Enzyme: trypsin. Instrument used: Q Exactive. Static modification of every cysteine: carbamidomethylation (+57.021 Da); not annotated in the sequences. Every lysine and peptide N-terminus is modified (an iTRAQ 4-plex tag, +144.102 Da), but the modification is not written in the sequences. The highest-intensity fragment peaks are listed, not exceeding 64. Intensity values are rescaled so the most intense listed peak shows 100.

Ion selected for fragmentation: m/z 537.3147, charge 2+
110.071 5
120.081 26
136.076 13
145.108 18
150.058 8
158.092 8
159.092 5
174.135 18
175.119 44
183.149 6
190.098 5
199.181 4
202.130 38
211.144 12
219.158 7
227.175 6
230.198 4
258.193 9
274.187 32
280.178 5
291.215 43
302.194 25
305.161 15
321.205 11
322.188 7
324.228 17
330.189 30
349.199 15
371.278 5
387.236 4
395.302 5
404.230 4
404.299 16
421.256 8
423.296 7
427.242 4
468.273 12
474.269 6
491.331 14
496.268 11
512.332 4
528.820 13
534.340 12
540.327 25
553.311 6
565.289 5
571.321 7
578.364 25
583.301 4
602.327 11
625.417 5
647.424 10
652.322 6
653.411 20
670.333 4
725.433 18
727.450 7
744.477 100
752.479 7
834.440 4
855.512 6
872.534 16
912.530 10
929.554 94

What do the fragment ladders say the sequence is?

The precursor at m/z 537.3147 with charge 2+ has a neutral mass of 1072.615 Da.

y ions in order from the C-terminus, measured from water plus a proton (19.018):
y1 291.215: +272.197 = K(+144.10)
y2 404.299: +113.084 = L/I
y3 491.331: +87.032 = S
y4 578.364: +87.033 = S
y5 725.433: +147.069 = F
Whole peptide (MH+) minus the last y ion: 348.19 = a gap, perhaps F + G, after taking off the terminal +144.10

b ions read from the N-terminal end; the starting point is a proton (1.007):
b1 202.130: +201.123 = G with the terminal +144.10
b2 349.199: +147.069 = F
b3 496.268: +147.069 = F
b4 583.301: +87.033 = S
b5 670.333: +87.032 = S
Gap from the last b ion to MH+ - H2O: 385.28 = a gap, perhaps K(+144.10) + L/I

Sequence matched: GFFSSLK (theoretical mass 1072.616 Da). Caveat: nothing in these steps tells L from I.

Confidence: confident, 99%
What each peak is: immonium F at 120.081; whole tag at 145.108; a1 at 174.135; b1 at 202.130; y1-NH3 at 274.187; y1 at 291.215; a2 at 321.205; b2 at 349.199; y2 at 404.299; a3 at 468.273; y3 at 491.331; b3 at 496.268; b4-H2O at 565.289; y4 at 578.364; b4 at 583.301; b5-H2O at 652.322; b5 at 670.333; y5 at 725.433